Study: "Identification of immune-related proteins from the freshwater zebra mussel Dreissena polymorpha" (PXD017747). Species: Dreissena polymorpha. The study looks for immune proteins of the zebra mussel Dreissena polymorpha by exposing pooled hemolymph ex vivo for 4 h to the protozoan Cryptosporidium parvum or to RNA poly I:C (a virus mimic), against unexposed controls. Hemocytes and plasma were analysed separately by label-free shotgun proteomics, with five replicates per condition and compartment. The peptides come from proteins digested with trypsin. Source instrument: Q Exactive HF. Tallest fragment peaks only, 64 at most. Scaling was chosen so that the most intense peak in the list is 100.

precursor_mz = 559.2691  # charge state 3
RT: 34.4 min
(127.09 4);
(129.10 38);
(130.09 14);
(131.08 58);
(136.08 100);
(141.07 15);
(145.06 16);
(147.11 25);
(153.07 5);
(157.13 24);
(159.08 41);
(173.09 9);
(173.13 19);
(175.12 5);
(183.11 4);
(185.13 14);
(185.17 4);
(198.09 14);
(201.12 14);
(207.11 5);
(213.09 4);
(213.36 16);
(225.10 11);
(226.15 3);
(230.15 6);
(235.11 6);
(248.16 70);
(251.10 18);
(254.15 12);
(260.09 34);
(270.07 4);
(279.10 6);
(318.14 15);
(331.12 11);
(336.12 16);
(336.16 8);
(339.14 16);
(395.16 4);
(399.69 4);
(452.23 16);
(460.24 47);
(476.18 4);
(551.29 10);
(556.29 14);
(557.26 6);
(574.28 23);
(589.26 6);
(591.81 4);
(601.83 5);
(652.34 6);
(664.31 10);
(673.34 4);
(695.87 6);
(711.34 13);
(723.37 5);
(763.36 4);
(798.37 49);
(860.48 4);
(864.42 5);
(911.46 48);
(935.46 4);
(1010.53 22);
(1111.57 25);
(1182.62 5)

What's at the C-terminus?
It is lysine (K).

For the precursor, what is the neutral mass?
Using (m/z − 1.00728) × 3, the mass is 1674.785 Da.

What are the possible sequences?
ASGDYATVISHNPDTK, 99%

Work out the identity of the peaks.
y1-H2O (129.10) | y1-NH3 (130.09) | a2 (131.08) | imm(Y) (136.08) | b2-H2O (141.07) | internal-SG (145.06) | y1 (147.11) | b2 (159.08) | y3-H2O++ (173.09) | internal-TV-CO (173.13) | internal-TV-H2O (183.11) | b3-H2O (198.09) | internal-TV (201.12) | internal-YA-CO (207.11) | internal-PD (213.09) | internal-SH (225.10) | y2-H2O (230.15) | internal-YA (235.11) | y2 (248.16) | internal-DY-CO (251.10) | internal-SGD (260.09) | internal-DY (279.10) | b4 (331.12) | internal-GDY (336.12) | internal-SHN (339.14) | y7++ (399.69) | internal-ISHN (452.23) | y4 (460.24) | b5-H2O (476.18) | y10++ (556.29) | y5-NH3 (557.26) | y5 (574.28) | y11++ (591.81) | y12++ (673.34) | y6 (711.34) | y7 (798.37) | y8 (911.46) | y9 (1010.53) | y10 (1111.57) | y11 (1182.62)